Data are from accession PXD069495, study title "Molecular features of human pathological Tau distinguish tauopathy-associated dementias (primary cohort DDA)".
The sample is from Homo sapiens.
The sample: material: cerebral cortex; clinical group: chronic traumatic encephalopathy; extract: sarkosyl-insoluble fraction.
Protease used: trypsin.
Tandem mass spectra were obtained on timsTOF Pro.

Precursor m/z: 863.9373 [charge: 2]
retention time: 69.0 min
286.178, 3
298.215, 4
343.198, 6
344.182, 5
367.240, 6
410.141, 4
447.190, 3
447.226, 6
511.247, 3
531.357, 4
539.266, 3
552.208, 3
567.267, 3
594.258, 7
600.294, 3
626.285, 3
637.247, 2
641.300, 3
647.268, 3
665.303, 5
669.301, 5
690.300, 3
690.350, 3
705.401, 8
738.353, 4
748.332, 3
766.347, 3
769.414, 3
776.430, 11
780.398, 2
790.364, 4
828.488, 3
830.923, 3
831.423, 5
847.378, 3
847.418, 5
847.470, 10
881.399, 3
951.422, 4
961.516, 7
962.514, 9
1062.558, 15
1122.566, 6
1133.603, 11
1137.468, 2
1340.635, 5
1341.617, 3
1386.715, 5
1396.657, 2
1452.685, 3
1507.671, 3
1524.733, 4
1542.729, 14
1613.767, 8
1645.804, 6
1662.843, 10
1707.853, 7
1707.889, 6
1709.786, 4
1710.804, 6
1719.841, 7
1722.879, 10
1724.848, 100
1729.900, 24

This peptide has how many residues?
16 residues in total.

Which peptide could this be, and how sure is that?
LAFDM(ox)ATNAAC(pam)ASLLK (very strong)

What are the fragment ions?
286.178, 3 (none)
298.215, 4 (none)
343.198, 6 (none)
344.182, 5 (none)
367.240, 6 (none)
410.141, 4 (internal FDM(ox))
447.190, 3 (none)
447.226, 6 (b4)
511.247, 3 (none)
531.357, 4 (y5)
539.266, 3 (none)
552.208, 3 (none)
567.267, 3 (none)
594.258, 7 (b5)
600.294, 3 (none)
626.285, 3 (none)
637.247, 2 (none)
641.300, 3 (none)
647.268, 3 (none)
665.303, 5 (b6)
669.301, 5 (none)
690.300, 3 (none)
690.350, 3 (none)
705.401, 8 (y6)
738.353, 4 (a7)
748.332, 3 (b7-H2O)
766.347, 3 (b7)
769.414, 3 (none)
776.430, 11 (y7)
780.398, 2 (none)
790.364, 4 (none)
828.488, 3 (none)
830.923, 3 (none)
831.423, 5 (none)
847.378, 3 (none)
847.418, 5 (none)
847.470, 10 (y8)
881.399, 3 (none)
951.422, 4 (b9)
961.516, 7 (y9)
962.514, 9 (none)
1062.558, 15 (y10)
1122.566, 6 (none)
1133.603, 11 (y11)
1137.468, 2 (none)
1340.635, 5 (none)
1341.617, 3 (none)
1386.715, 5 (none)
1396.657, 2 (none)
1452.685, 3 (none)
1507.671, 3 (none)
1524.733, 4 (y14-H2O)
1542.729, 14 (y14)
1613.767, 8 (y15)
1645.804, 6 (none)
1662.843, 10 (none)
1707.853, 7 (none)
1707.889, 6 (none)
1709.786, 4 (none)
1710.804, 6 (none)
1719.841, 7 (none)
1722.879, 10 (none)
1724.848, 100 (none)
1729.900, 24 (none)

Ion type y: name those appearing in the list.
y5, y6, y7, y8, y9, y10, y11, y14 and y15.

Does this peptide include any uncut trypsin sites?
No site was missed.